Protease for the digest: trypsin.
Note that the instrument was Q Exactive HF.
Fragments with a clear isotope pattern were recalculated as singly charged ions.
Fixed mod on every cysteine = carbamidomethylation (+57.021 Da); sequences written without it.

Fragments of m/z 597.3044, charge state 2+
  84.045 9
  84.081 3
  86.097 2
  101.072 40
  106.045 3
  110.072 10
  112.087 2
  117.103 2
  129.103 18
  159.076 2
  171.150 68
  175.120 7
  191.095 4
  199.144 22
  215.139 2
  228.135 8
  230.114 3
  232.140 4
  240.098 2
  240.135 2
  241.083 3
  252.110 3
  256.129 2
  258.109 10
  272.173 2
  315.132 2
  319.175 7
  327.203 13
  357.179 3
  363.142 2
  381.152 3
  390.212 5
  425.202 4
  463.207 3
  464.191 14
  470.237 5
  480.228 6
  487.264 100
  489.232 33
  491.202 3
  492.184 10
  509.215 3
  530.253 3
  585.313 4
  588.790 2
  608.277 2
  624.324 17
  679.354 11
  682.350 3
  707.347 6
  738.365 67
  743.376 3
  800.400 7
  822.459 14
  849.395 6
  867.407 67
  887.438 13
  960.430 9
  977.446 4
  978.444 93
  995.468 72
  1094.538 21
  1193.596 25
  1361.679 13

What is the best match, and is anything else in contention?
VVQEGGHPASGR (prob. 99%)

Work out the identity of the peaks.
immonium E-H2O at 84.045, immonium Q at 101.072, immonium H at 110.072, immonium R-NH3 at 112.087, int. AS at 159.076, a2+ at 171.150, y1+ at 175.120, b2+ at 199.144, int. VQ at 228.135, int. QE-CO at 230.114, y2+ at 232.140, int. QE-H2O at 240.098, int. GGH at 252.110, int. PAS at 256.129, int. QE at 258.109, int. QEG at 315.132, y3+ at 319.175, b3+ at 327.203, int. VQE at 357.179, int. EGGH at 381.152, y4+ at 390.212, y9-H2O++ at 425.202, y5-NH3+ at 470.237, y5+ at 487.264, y10-H2O++ at 489.232, p-NH3++ at 588.790, y6+ at 624.324, a7+ at 679.354, b7+ at 707.347, y8+ at 738.365, y9-H2O+ at 849.395, y9+ at 867.407, y10-NH3+ at 978.444, y10+ at 995.468, y11+ at 1094.538

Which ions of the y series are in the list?
y1, y2, y3, y4, y5, y6, y8, y9, y10 and y11.

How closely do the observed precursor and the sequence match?
Calculation gives m/z 597.3047, hence an error of -0.5 ppm.

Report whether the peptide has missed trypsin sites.
Zero missed sites.